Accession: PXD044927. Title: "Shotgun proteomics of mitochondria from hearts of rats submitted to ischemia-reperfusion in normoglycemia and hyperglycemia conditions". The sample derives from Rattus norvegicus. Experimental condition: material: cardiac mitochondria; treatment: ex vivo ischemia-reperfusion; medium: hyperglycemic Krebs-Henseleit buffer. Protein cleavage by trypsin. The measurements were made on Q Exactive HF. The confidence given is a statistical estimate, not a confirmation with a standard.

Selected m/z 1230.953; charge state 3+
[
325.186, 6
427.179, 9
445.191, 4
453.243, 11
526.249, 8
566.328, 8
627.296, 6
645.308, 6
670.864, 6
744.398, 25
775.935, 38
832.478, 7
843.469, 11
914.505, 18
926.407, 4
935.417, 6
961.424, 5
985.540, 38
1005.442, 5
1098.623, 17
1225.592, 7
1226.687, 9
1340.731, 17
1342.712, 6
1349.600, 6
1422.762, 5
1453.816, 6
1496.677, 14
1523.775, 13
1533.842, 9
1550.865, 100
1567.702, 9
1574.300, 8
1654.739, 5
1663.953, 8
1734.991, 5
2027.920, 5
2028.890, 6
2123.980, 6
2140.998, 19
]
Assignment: EVESVTPEHC[Nethylmaleimide]IFASNTSALPINQIAAVSQRPEK - 0.99
Elemental formula: C160H256N44O54S; Calculated monoisotopic mass: 3689.8359 Da; Protein: Trifunctional enzyme subunit alpha, mitochondrial (Hadha, Q64428); Order not fixed by the main ion series: E1-S4, P7-I11, N15-T16, S28-K33
Matched peaks: [(325.186, "int PIN"), (427.179, "b4-H2O+"), (445.191, "b4+"), (453.243, "int PINQ"), (526.249, "b5-H2O+"), (566.328, "int PINQI"), (627.296, "b6-H2O+"), (645.308, "b6+"), (670.864, "y12++"), (744.398, "y6+"), (775.935, "y14++"), (832.478, "y15++"), (843.469, "y7+"), (914.505, "y8+"), (926.407, "b16-H2O++"), (935.417, "b16++"), (985.540, "y9+"), (1005.442, "b18-H2O++"), (1098.623, "y10+"), (1226.687, "y11+"), (1340.731, "y12+"), (1349.600, "b11+"), (1453.816, "y13+"), (1496.677, "b12+"), (1523.775, "y27++"), (1533.842, "y14-NH3+"), (1550.865, "y14+"), (1567.702, "b13+"), (1574.300, "y28++"), (1654.739, "b14+"), (1663.953, "y15+"), (1734.991, "y16+"), (2027.920, "b18+"), (2123.980, "b19-NH3+"), (2140.998, "b19+")]